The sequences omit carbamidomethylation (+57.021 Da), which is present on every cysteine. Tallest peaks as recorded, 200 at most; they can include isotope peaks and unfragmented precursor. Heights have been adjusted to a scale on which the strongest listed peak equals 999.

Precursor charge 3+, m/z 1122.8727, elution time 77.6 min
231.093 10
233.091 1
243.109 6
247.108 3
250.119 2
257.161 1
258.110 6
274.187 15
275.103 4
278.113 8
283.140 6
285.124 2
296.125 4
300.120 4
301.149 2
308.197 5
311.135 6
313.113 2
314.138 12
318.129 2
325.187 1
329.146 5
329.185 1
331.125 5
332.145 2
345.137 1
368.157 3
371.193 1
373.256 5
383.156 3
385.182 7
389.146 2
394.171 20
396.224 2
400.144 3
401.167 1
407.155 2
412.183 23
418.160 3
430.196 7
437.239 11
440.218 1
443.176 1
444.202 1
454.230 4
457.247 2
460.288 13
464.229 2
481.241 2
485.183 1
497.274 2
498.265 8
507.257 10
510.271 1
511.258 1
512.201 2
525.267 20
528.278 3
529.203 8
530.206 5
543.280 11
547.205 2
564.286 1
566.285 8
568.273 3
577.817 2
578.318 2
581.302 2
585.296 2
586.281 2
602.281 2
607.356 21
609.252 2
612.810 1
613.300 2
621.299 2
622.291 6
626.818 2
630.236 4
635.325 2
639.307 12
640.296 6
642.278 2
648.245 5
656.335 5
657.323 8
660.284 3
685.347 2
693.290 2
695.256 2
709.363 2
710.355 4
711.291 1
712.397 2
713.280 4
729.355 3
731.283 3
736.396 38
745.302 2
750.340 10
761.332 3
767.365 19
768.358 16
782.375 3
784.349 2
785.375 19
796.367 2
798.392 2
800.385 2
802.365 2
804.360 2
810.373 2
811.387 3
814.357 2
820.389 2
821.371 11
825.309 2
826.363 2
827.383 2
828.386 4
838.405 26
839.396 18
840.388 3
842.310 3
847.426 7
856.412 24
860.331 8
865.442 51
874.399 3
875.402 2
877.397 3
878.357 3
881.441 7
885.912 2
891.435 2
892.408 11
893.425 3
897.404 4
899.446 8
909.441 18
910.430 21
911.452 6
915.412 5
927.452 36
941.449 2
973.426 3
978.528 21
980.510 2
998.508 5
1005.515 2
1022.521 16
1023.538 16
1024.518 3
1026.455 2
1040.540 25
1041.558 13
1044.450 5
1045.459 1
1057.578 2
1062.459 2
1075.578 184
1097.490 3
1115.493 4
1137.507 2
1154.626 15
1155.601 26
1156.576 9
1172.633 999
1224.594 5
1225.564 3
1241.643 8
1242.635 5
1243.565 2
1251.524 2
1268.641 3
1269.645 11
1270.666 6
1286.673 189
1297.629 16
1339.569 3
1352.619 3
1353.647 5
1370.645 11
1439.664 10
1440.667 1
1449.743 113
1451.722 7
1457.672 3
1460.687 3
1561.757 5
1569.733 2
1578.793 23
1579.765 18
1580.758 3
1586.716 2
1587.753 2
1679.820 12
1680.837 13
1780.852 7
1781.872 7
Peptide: EAGATLNQAAIDSQSETTEYNPPIEEFSVVR [99%]
Modified residues: none | Molecular formula: C144H224N38O55 | Error: +1.9 ppm | Cleavages seen: 25 of 30 | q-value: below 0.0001 | Protein match: Mannose-6-phosphate isomerase (SMACR_06928, A0A8S8ZS65) | Residues: 299-329 | Order not fixed by the main ion series: E1-G3, D12-Q14, V30-R31
Fragment matches: {"274.187": "y2+", "373.256": "y3+", "460.288": "y4+", "607.356": "y5+", "736.396": "y6+", "865.442": "y7+", "978.528": "y8+", "1075.578": "y9+", "1172.633": "y10+", "1286.673": "y11+", "1449.743": "y12+", "1578.793": "y13+", "1679.820": "y14+", "1780.852": "y15+", "258.110": "b3+", "329.146": "b4+", "430.196": "b5+", "543.280": "b6+", "657.323": "b7+", "785.375": "b8+", "856.412": "b9+", "927.452": "b10+", "1040.540": "b11+", "1370.645": "b14+", "1457.672": "b15+", "1586.716": "b16+", "257.161": "y2-NH3+", "847.426": "y7-H2O+", "1057.578": "y9-H2O+", "1154.626": "y10-H2O+", "1155.601": "y10-NH3+", "577.817": "y10-H2O++", "1268.641": "y11-H2O+", "1269.645": "y11-NH3+", "635.325": "y11-NH3++", "1561.757": "y13-NH3+", "1460.687": "y26-NH3++", "311.135": "b4-H2O+", "412.183": "b5-H2O+", "525.267": "b6-H2O+", "639.307": "b7-H2O+", "640.296": "b7-NH3+", "767.365": "b8-H2O+", "768.358": "b8-NH3+", "838.405": "b9-H2O+", "839.396": "b9-NH3+", "909.441": "b10-H2O+", "910.430": "b10-NH3+", "1022.521": "b11-H2O+", "1224.594": "b13-H2O+", "1225.564": "b13-NH3+", "1352.619": "b14-H2O+", "1353.647": "b14-NH3+", "1439.664": "b15-H2O+", "301.149": "a4+", "243.109": "internal NQ", "250.119": "internal YN-CO", "278.113": "internal YN", "300.120": "internal SET-H2O", "308.197": "internal PPI", "313.113": "internal DSQ-H2O", "318.129": "internal SET", "329.185": "internal TLN", "331.125": "internal DSQ", "332.145": "internal ETT", "345.137": "internal QSE", "371.193": "internal AAID", "385.182": "internal NQAA", "389.146": "internal EYN-H2O", "407.155": "internal EYN", "437.239": "internal PPIE", "566.285": "internal PPIEE", "1440.667": "b15-H2O+ isotope", "1680.837": "y14+ isotope"}

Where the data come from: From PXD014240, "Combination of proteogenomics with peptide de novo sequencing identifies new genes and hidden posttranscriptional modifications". organism=Sordaria macrospora. The sample: strain: R19027 (wild type); genotype: wild type; genome: PRJNA391581; material: mycelium; time: 7 days; medium: BMM liquid medium; method: trypsin digestion, pH 8. The peptides result from digestion with trypsin.